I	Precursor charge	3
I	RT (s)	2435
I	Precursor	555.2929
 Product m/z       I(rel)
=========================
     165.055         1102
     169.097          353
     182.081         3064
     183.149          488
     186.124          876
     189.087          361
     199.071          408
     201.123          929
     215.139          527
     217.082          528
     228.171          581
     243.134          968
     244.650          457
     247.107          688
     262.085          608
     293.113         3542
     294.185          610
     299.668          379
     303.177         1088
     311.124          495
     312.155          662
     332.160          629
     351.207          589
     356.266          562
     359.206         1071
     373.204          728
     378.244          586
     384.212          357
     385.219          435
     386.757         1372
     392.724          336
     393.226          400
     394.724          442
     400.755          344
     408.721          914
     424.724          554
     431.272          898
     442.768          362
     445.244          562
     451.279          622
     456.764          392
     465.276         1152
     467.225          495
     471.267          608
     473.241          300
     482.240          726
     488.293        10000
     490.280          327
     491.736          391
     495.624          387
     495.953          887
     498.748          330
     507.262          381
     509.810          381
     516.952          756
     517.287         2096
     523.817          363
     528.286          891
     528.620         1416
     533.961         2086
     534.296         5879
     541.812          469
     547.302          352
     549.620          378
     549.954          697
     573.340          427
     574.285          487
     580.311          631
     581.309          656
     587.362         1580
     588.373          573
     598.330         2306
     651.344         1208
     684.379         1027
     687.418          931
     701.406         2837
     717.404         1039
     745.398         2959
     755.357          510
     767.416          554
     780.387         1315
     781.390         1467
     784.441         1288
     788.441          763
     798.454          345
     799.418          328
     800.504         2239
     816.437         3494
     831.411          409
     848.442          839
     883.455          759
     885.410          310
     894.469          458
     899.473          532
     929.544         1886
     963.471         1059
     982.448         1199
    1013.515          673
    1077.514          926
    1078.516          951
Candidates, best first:
#1 DLRVNFAM(ox)NVGKARG, 0.99
PTMs: oxidation on M8
Molecular formula: C70H118N24O21S
Monoisotopic mass: 1662.8624 Da
Precursor error: -3.3 ppm
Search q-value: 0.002
Protein match: Pyruvate kinase PKM (PKM, P14618)
Species: Homo sapiens
Observed mass: 1662.857 Da
Stretches of unproven order: L2-R3, V4-N5, A13-G15
Assigned peaks: 303.177 y3 +ARG; 431.272 y4 +K; 488.293 y5 +G; 244.650 y5²⁺; 587.362 y6 +V; 294.185 y6²⁺; 701.406 y7 +N; 351.207 y7²⁺; 848.442 y8 +M(ox); 424.724 y8²⁺; 516.952 y14³⁺; 385.219 b3 +DLR; 598.330 b5 +VN; 299.668 b5²⁺; 745.398 b6 +F; 373.204 b6²⁺; 816.437 b7 +A; 408.721 b7²⁺; 963.471 b8 +M(ox); 482.240 b8²⁺; 1077.514 b9 +N; 471.267 y5-NH3; 684.379 y7-NH3; 784.441 y8-CH4SO; 831.411 y8-NH3; 392.724 y8-CH4SO²⁺; 581.309 b5-NH3; 899.473 b8-CH4SO; 1013.515 b9-CH4SO; 201.123 a2; 717.404 a6; 788.441 a7; 533.961 precursor-CH4SO³⁺; 549.620 precursor-NH3³⁺; 517.287 internal-RVNF; 549.954 precursor-NH3³⁺ 13C; 1078.516 b9 13C

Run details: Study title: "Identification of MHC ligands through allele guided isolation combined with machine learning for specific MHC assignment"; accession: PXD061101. The sample was prepared from Homo sapiens. Recorded for this sample: strain: LP-1; material: cell line MHC class I immunopeptides; extract: 50% acetonitrile C18 elution. These are peptides measured without any protease digest. The mass spectrometer used was Q Exactive, with HCD as the fragmentation method.